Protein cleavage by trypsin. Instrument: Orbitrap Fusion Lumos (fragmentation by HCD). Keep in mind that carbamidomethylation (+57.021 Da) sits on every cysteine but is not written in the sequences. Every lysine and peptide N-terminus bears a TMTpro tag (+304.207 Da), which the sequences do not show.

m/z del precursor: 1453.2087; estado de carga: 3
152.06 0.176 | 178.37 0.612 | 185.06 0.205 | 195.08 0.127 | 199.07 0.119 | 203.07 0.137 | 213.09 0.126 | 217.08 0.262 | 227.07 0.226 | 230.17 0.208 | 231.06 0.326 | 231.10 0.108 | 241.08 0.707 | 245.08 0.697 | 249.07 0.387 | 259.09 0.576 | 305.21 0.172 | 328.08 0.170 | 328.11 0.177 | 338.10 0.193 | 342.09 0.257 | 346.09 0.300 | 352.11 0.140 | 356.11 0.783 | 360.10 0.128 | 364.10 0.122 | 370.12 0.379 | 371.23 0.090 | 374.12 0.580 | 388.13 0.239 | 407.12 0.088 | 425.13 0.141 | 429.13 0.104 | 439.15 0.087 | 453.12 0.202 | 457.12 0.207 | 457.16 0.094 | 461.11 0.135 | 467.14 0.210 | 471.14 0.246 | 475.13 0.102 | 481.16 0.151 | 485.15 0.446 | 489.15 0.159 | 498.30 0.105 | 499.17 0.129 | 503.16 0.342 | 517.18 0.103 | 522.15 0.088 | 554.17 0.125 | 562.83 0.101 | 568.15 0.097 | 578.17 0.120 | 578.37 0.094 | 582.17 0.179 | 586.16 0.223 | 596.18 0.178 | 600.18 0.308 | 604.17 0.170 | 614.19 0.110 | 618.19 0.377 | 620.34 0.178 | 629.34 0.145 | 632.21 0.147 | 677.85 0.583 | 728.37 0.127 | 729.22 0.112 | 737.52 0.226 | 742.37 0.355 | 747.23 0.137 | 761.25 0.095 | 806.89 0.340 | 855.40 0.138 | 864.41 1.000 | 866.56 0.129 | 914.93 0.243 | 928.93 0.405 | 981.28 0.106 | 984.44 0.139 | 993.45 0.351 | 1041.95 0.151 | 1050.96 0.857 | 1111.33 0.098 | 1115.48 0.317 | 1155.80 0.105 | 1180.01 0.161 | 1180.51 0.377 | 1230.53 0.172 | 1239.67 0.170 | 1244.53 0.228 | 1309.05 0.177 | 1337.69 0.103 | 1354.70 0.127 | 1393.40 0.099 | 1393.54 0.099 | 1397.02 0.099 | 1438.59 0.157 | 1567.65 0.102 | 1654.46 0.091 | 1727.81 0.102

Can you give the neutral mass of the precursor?
Take the m/z, subtract 1.00728, multiply what remains by 3, and you get 4356.604 Da.

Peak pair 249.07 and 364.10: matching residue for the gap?
The peaks are 115.03 apart, matching aspartate (D) with residue mass 115.03.

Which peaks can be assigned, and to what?
249.07 y2 +DD
364.10 y3 +D
981.28 y8
737.52 b1 +K
866.56 b2 +E
498.30 b3 2+ +E
562.83 b4 2+ +E
1239.67 b5 +D
620.34 b5 2+
1354.70 b6 +D
677.85 b6 2+
742.37 b7 2+ +E
806.89 b8 2+ +E
1727.81 b9 +D
864.41 b9 2+
928.93 b10 2+ +E
993.45 b11 2+ +E
1050.96 b12 2+ +D
1115.48 b13 2+ +E
1180.01 b14 2+ +E
1244.53 b15 2+ +E
1309.05 b16 2+ +E
231.06 y2-H2O
346.09 y3-H2O
461.11 y4-H2O
855.40 b9-H2O 2+
984.44 b11-H2O 2+
1041.95 b12-H2O 2+
342.09 int. EDD-H2O
356.11 int. EED-H2O
360.10 int. EDD
370.12 int. EEE-H2O
374.12 int. EED
388.13 int. EEE
475.13 int. EDDD
489.15 int. EEDD
503.16 int. EEED
517.18 int. EEEE
305.21 tag ion
1180.51 b14 2+ 13C

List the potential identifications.
KEEEDDEEDEEDEEEEEEEEDEDEEEDDDD
Posterior probability: 99%

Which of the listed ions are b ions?
b1, b2, b3, b4, b5, b6, b7, b8, b9, b10, b11, b12, b13, b14, b15 and b16.

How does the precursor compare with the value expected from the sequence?
m/z calculated: 1453.2068. Resulting error: +1.3 ppm.

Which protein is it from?
High mobility group protein B1 (Hmgb1, P63158), residues 185 to 214.